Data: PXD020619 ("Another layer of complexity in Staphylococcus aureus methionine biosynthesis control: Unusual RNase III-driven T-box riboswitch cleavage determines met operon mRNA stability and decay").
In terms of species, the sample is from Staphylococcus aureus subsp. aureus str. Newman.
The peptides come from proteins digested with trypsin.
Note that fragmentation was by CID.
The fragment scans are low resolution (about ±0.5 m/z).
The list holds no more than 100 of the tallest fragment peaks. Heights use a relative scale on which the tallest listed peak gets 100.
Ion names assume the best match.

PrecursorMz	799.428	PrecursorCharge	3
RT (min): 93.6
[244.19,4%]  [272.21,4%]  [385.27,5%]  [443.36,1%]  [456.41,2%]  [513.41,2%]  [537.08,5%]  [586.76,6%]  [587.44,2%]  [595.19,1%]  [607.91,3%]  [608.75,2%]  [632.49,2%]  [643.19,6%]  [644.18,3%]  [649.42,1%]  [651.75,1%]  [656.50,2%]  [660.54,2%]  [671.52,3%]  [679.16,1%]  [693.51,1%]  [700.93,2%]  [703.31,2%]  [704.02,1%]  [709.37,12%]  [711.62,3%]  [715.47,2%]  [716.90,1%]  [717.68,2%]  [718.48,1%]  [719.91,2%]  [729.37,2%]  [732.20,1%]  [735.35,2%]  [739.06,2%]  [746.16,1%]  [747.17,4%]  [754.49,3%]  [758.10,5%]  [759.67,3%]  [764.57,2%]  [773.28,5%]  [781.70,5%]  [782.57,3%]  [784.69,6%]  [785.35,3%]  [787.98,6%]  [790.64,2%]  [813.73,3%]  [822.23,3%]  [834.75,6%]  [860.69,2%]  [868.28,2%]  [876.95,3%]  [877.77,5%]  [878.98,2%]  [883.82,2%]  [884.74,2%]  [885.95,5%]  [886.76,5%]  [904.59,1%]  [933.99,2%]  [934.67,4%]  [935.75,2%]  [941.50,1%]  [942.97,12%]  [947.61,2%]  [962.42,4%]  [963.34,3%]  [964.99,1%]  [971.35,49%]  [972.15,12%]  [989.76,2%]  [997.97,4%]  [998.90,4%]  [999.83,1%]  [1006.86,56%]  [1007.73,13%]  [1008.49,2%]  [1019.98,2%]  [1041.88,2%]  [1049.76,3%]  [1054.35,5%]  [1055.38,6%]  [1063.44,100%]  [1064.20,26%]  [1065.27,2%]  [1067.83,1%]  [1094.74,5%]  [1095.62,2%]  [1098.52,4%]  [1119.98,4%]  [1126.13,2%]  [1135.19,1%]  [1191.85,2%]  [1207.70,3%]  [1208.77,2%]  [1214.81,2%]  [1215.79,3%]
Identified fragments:
632.49: y10 2+
758.10: y12 2+
885.95: y14 2+
942.97: y15 2+
971.35: y16 2+
1006.86: y17 2+
1063.44: y18 2+
709.37: y18 3+
272.21: b2
456.41: b4
754.49: b7
244.19: a2
Shortlist:
1. [+57.0215]-TLLAGLQQNHTLDFQEQVRK - moderate
Observed mass: 2395.262 Da